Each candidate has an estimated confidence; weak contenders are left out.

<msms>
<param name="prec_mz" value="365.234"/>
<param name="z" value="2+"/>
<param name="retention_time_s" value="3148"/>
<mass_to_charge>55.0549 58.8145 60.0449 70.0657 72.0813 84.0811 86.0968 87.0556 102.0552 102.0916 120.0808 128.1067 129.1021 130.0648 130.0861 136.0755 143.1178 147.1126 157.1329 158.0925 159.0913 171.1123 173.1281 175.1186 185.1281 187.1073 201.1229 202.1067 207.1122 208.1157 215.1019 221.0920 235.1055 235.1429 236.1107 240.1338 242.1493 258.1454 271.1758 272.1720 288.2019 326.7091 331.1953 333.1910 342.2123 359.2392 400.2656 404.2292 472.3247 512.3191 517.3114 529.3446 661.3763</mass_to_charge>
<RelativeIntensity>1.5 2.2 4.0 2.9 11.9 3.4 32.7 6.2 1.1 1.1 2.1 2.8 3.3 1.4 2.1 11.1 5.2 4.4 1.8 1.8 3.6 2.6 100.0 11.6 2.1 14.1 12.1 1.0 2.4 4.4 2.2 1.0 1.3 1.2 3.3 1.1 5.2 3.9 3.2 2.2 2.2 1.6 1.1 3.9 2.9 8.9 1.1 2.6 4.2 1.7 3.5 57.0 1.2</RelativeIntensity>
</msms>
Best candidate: SLGLAIR
Assignment confidence: 99%
Modifications: none | Elemental formula: C32H60N10O9 | Calculated mass: 728.4545 Da | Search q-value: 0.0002 | Protein match: Putative lipoprotein (PBR_0184, D8DZX7) | Protein positions: 404-410 | Organism: Segatella baroniae
Annotation: 60.0449 [a1], 86.0968 [imm L/I], 143.1178 [LG-CO internal], 157.1329 [LA-CO internal], 158.0925 [y1-NH3], 171.1123 [LG internal], 173.1281 [a2], 175.1186 [y1], 185.1281 [LA internal], 201.1229 [b2], 240.1338 [b3-H2O], 242.1493 [GLA internal], 258.1454 [b3], 271.1758 [y2-NH3], 288.2019 [y2], 342.2123 [y3-NH3], 359.2392 [y3], 472.3247 [y4], 512.3191 [y5-NH3], 529.3446 [y5]

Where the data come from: Taxonomy: Segatella baroniae B14. Experimental condition: strain: B14; material: cells; medium: M2-B. Digest: trypsin. MS2 spectra: HCD, acquired on Q Exactive HF.